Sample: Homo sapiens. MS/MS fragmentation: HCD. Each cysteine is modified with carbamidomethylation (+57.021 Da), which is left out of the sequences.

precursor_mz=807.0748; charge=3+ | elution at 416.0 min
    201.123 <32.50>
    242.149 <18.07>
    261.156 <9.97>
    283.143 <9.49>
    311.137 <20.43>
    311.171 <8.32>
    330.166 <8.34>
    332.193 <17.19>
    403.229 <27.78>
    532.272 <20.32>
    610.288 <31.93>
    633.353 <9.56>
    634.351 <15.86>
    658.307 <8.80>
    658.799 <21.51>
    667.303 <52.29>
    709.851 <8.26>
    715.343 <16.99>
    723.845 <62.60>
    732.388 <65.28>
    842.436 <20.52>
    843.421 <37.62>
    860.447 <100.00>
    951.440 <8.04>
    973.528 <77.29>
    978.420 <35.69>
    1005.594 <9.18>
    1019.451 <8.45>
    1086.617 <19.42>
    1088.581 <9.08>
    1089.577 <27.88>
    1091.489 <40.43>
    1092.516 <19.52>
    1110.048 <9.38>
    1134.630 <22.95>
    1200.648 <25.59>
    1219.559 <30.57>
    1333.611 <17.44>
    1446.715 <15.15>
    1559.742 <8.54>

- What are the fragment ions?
  b2: 201.123
LQ internal: 242.149
y2: 261.156
b3: 330.166
y3: 332.193
y4: 403.229
y5: 532.272
b10(2+): 610.288
b11-H2O(2+): 658.307
b11-NH3(2+): 658.799
b11(2+): 667.303
b12-NH3(2+): 715.343
b12(2+): 723.845
y7: 732.388
y8-H2O: 842.436
y8-NH3: 843.421
y8: 860.447
y9: 973.528
b8: 978.420
y10: 1086.617
b9: 1091.489
y19(2+): 1110.048
y11: 1200.648
b10: 1219.559
b11: 1333.611

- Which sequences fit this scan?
  SIEM(ox)SREELQNLIQSLEAANK (confident)

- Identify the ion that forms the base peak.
  The ion at m/z 860.447 is y8, corresponding to the last 8 residues (QSLEAANK), charge 1+.

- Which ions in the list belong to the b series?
  b2, b3, b8, b9, b10, b11 and b12.